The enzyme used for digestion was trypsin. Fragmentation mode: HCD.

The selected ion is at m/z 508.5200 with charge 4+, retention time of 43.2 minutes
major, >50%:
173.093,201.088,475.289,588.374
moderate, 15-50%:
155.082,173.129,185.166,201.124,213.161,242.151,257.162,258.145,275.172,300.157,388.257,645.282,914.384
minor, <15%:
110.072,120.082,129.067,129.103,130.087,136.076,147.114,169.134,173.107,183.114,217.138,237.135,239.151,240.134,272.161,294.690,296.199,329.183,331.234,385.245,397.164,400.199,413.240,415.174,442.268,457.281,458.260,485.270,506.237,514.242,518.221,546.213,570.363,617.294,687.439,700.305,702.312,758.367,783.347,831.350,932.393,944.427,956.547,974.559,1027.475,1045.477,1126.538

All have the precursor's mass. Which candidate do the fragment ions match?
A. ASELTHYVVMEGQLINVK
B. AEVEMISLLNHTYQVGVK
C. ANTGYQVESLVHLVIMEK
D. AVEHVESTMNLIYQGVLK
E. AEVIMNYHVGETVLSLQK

AEVIMNYHVGETVLSLQK, option E. b and y ions with a match: 1 for A, 3 for B, 1 for C, 2 for D and 11 for E.

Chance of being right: 99%
Annotated peaks: 110.072 [immonium H], 129.103 [y1-H2O], 130.087 [y1-NH3], 136.076 [immonium Y], 147.114 [y1], 173.093 [a2], 173.129 [internal TV-CO], 183.114 [internal TV-H2O], 185.166 [internal VI-CO], 201.088 [b2], 201.124 [internal TV], 213.161 [internal VI], 237.135 [internal HV], 242.151 [internal LQ], 257.162 [y2-H2O], 258.145 [y2-NH3], 272.161 [a3], 275.172 [y2], 294.690 [y5²⁺], 300.157 [b3], 329.183 [internal SLQ], 385.245 [a4], 388.257 [y3], 400.199 [internal YHV], 413.240 [b4], 415.174 [internal NYH], 442.268 [internal LSLQ], 457.281 [y4-H2O], 458.260 [y4-NH3], 475.289 [y4], 514.242 [internal NYHV], 546.213 [internal MNYH], 570.363 [y5-H2O], 588.374 [y5], 687.439 [y6], 956.547 [y9-H2O], 974.559 [y9]